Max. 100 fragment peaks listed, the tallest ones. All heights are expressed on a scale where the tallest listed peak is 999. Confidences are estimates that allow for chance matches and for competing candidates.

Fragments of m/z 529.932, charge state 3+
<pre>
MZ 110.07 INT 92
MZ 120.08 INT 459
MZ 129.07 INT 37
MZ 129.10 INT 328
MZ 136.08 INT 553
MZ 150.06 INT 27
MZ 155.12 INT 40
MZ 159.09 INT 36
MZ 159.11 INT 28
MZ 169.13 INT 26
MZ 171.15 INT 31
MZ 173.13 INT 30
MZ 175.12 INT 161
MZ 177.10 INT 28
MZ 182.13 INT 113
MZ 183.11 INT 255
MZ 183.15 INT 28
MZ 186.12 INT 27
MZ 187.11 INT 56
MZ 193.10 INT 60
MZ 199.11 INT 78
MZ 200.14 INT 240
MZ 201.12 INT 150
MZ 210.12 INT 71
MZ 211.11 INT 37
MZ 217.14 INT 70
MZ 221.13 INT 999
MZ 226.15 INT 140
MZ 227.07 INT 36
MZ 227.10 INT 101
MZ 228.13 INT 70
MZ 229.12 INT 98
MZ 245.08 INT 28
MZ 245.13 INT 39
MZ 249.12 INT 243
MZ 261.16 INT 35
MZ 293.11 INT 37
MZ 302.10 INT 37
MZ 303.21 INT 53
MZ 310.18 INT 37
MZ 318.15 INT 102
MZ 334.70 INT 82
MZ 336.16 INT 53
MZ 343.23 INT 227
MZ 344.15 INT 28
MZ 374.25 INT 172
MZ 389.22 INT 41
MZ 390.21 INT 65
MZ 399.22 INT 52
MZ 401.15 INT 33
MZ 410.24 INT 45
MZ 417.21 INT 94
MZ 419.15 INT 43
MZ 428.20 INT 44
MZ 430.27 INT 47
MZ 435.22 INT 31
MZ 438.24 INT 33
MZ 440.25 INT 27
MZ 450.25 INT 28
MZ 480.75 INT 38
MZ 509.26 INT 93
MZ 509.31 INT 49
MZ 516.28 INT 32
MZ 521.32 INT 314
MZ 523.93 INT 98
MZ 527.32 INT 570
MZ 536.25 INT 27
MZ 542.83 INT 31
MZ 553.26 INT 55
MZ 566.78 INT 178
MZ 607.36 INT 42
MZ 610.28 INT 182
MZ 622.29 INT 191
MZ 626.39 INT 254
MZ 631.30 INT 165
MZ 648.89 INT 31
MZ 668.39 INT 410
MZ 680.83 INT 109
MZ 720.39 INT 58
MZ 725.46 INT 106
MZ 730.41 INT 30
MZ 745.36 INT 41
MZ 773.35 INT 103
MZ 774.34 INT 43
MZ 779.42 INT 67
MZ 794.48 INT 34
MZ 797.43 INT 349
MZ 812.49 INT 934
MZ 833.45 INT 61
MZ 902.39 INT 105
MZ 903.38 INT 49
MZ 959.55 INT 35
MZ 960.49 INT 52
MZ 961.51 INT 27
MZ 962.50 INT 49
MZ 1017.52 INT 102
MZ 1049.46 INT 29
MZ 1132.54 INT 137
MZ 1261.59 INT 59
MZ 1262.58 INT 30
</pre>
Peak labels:
- immonium F, 120.08
- immonium Y, 136.08
- y1+, 175.12
- a2+, 200.14
- int. VE-CO, 201.12
- b2-H2O+, 210.12
- b2-NH3+, 211.11
- int. ED-H2O, 227.07
- b2+, 228.13
- int. VE, 229.12
- int. ED, 245.08
- y4++, 261.16
- int. YE, 293.11
- int. EDG, 302.10
- y2+, 303.21
- b3-NH3+, 310.18
- y5++, 334.70
- int. VED, 344.15
- y3+, 374.25
- y6-H2O++, 390.21
- y6++, 399.22
- b4-H2O+, 438.24
- y7++, 480.75
- y8++, 509.26
- y4+, 521.32
- precursor-H2O+++, 523.93
- b5-H2O+, 553.26
- y9++, 566.78
- b6-H2O+, 610.28
- y10-H2O++, 622.29
- y10++, 631.30
- y5+, 668.39
- y11++, 680.83
- b7-H2O+, 773.35
- b7-NH3+, 774.34
- y6-H2O+, 779.42
- y6+, 797.43
- b8-H2O+, 902.39
- b8-NH3+, 903.38
- y7+, 960.49
- y8+, 1017.52
- b9-H2O+, 1049.46
- y9+, 1132.54
- y10+, 1261.59
Plausible peptides:
1) QVVEDGYEFFAKR: high
Modifications: none
Calculated monoisotopic mass: 1586.7729 Da
Explained intensity: 47%
Bonds covered: 11 of 12
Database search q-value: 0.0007
Precursor neutral mass: 1586.774 Da
Likely interfering peptide: TFSVVPSPKV, charge 2, m/z 530.81; its peaks: b2+ 249.12, y3+ 343.23, y4+ 430.27, b4+ 435.22, y5+ 527.32, y6+ 626.39, y7+ 725.46, y8+ 812.49, y9+ 959.55

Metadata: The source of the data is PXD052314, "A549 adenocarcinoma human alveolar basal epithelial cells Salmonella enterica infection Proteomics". Species listed for the study: Escherichia coli and Homo sapiens. The sample: strain: A549; material: cells. Peptides analyzed as is, no protease digest. Setup: Orbitrap Exploris 480, HCD.